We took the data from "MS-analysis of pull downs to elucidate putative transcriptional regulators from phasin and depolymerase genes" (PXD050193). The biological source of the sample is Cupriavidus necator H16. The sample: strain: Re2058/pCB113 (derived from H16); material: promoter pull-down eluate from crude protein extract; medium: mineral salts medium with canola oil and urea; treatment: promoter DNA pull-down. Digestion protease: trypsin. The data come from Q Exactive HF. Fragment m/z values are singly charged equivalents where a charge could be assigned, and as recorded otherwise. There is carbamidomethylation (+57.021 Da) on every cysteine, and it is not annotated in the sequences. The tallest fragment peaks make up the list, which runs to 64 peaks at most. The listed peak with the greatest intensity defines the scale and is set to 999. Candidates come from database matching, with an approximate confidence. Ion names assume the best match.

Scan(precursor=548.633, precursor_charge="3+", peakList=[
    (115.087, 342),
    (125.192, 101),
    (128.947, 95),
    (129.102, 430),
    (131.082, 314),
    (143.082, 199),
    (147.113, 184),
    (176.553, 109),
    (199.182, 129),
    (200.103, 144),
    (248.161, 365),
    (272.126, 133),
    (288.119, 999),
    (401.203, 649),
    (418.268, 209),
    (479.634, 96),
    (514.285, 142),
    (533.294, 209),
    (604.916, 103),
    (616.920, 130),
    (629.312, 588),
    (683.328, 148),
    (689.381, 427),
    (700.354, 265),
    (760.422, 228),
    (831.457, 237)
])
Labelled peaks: 147.113 y1 +K, 533.294 y5, 760.422 y7 +VQ, 831.457 y8 +A, 401.203 b4, 129.102 y1-H2O
Assignment: SIAEVALEAVQSGEIK
How sure: 90%
PTMs: none | Molecular formula: C71H122N18O26 | Calculated mass: 1642.8778 Da | Explained intensity: 28% | Bonds covered: 5 of 15 | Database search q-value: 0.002 | Protein's organism: Cupriavidus necator | Measured neutral mass: 1642.877 Da | Order not shown by the fragments: S1-E4, V5-E8, V10-Q11, S12-I15